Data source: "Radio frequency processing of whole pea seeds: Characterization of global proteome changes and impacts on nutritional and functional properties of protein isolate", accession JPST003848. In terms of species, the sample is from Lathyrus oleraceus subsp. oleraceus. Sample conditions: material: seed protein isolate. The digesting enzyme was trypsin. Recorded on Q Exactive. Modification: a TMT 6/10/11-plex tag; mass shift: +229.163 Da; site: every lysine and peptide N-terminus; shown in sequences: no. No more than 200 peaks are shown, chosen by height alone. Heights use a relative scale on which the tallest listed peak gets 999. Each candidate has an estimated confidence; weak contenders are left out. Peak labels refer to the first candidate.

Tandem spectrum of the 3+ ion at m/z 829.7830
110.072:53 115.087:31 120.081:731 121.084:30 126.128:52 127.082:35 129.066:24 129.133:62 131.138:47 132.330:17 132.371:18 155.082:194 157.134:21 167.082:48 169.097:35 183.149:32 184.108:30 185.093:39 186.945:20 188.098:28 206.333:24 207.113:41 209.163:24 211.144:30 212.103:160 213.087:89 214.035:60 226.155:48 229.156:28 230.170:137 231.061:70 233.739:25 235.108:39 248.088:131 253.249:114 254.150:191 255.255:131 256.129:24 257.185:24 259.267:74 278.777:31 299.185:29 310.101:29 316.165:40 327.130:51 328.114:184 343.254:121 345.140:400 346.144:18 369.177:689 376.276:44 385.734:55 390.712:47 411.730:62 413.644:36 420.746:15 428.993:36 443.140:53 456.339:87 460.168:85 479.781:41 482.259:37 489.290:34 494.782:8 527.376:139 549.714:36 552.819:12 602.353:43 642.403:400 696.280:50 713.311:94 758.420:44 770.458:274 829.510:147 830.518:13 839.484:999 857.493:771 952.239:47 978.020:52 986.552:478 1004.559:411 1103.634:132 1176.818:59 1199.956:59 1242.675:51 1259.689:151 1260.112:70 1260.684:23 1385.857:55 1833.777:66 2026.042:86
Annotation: 248.088 [y2], 345.140 [y3], 460.168 [y4], 713.311 [y7], 343.254 [b1], 456.339 [b2], 527.376 [b3], 642.403 [b4], 770.458 [b5], 857.493 [b6], 1004.559 [b7], 1103.634 [b8], 231.061 [y2-17], 327.130 [y3-18], 328.114 [y3-17], 443.140 [y4-17], 696.280 [y7-17], 839.484 [b6-18], 986.552 [b7-18], 1259.689 [b10-18], 155.082 [internal-PG], 183.149 [internal-LP-28], 184.108 [internal-PN-28], 185.093 [internal-DP-28], 207.113 [internal-SF-28], 211.144 [internal-LP], 212.103 [internal-PN], 213.087 [internal-DP], 235.108 [internal-SF], 254.150 [internal-PGV], 369.177 [internal-PGVD], 120.081 [immonium F], 230.170 [cleaved tag], 126.128 [tag reporter], 129.133 [tag reporter], 131.138 [tag reporter], 121.084 [immonium F isotope], 346.144 [y3 isotope], 1260.684 [b10-18 isotope]
Potential peptides:
  LLADQSFVSSILASLPGVDPND (confidence 99%)
Elemental formula: C108[13C]4H180N25[15N]O37
Calculated mass: 2486.3107 Da
Precursor mass error: +6.6 ppm
Intensity explained: 77%
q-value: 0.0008
Taxon: Pisum sativum
Precursor neutral mass: 2486.327 Da
Stretches of unproven order: S9-L15, P16-V18, N21-D22